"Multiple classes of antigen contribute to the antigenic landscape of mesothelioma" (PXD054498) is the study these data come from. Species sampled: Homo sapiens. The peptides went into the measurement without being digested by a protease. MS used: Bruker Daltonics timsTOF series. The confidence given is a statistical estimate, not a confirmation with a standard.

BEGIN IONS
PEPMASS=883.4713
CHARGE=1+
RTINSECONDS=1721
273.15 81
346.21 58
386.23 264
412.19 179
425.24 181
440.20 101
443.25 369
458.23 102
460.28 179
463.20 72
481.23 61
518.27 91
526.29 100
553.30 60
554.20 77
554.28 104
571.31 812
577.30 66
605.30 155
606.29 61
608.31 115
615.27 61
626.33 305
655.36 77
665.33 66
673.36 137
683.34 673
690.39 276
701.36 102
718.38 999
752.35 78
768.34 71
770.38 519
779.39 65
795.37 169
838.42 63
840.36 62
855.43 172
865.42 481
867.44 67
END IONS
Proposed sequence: ISGKGQFF
Certainty: 0.90
PTMs: none
Molecular formula: C42H62N10O11
Backbone bonds with an ion: 7 of 7
Protein: Protein FRA10AC1 (FRA10AC1, Q70Z53)
Residues: 167-174
Neutral mass: 882.464 Da
Order taken from the database: none
Fragment ions: 718.38 b7, 571.31 b6, 683.34 y6, 770.38 y7, 865.42 p-18, 443.25 b5, 626.33 y5, 690.39 a7, 386.23 b4, 425.24 b5-18, 554.28 b6-17, 701.36 b7-17, 273.15 internal-SGK, 752.35 y7-18, 553.30 b6-18